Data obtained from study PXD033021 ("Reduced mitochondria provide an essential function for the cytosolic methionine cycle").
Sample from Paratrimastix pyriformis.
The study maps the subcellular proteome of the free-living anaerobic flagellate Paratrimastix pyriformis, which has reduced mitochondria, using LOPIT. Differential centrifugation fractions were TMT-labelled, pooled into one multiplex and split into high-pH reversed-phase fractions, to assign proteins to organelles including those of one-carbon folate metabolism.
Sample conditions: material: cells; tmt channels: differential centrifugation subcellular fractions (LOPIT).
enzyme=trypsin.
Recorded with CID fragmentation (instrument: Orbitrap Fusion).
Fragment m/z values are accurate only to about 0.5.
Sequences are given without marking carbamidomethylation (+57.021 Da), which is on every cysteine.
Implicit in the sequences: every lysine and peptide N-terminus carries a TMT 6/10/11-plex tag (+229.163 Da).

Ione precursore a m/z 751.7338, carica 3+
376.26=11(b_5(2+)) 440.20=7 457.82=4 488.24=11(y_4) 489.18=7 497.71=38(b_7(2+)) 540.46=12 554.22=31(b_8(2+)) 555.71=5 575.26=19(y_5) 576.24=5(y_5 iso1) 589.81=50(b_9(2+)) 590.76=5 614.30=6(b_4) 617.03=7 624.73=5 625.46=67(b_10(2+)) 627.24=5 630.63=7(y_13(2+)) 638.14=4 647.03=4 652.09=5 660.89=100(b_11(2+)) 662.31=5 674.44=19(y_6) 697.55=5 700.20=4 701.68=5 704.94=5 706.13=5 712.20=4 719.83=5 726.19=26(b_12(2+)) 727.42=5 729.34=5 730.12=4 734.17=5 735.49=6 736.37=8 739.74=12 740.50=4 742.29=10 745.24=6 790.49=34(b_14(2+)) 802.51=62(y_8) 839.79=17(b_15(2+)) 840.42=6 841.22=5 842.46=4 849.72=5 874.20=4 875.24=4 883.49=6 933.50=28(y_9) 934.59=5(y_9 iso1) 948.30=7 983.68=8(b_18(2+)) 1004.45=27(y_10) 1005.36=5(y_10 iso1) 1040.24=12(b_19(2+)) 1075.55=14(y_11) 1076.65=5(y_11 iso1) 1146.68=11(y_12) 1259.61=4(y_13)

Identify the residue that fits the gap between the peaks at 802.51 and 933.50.
The gap amounts to 130.99; the matching residue is methionine (M) at residue mass 131.04.

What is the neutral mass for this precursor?
Using (m/z − 1.00728) × 3, the mass is 2252.180 Da.

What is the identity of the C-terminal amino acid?
R, that is, arginine.

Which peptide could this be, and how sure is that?
1. LEAAHQDLAAAMGAVSEALR [0.99]